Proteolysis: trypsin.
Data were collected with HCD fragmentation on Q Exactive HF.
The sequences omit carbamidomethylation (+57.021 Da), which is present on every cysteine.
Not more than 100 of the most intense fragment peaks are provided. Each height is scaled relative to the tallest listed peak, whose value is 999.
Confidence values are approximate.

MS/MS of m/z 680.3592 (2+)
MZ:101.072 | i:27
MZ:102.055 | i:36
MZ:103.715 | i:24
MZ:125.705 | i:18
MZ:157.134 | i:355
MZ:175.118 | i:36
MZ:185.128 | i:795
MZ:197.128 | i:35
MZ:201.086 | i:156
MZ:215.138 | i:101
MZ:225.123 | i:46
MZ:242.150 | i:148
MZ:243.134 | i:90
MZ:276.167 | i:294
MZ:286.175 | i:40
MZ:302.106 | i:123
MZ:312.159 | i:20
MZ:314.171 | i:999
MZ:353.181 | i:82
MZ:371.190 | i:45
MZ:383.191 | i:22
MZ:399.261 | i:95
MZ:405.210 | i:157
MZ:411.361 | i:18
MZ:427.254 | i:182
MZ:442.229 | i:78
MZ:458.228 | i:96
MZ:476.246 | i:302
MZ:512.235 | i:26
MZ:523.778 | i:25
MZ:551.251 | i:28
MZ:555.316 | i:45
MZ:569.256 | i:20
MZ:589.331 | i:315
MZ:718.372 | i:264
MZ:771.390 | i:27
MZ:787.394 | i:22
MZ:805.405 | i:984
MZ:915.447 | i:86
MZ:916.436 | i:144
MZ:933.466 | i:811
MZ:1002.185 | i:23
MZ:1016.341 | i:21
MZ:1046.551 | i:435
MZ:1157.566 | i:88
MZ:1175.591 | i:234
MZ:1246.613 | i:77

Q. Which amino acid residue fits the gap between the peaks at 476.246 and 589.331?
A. The gap amounts to 113.085; the matching residue is leucine or isoleucine (L/I) at residue mass 113.084.

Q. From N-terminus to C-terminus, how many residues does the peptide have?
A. Residues: 12.

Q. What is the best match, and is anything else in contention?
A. {"LAELQSELAETR": "99%"}

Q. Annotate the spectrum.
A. y1 at 175.12, y2 at 276.17, y3 at 405.21, y4 at 476.25, y5 at 589.33, y6 at 718.37, y7 at 805.41, y8 at 933.47, y9 at 1046.55, y9++ at 523.78, y10 at 1175.59, b2 at 185.13, b3 at 314.17, b4 at 427.25, b5 at 555.32, b7 at 771.39, y7-H2O at 787.39, y8-H2O at 915.45, y8-NH3 at 916.44, a2 at 157.13, a3 at 286.18, a4 at 399.26, int. AE at 201.09, int. EL-CO at 215.14, int. EL-H2O at 225.12, int. LQ at 242.15, int. EL at 243.13, int. ELQ-H2O at 353.18, int. ELQ at 371.19, int. AELQ at 442.23, int. ELQS at 458.23, immonium Q at 101.07, immonium E at 102.06

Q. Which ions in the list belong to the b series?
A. b2, b3, b4, b5 and b7.

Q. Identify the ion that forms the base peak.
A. The peak at m/z 314.171 is b3: the first 3 residues (LAE), charge 1+.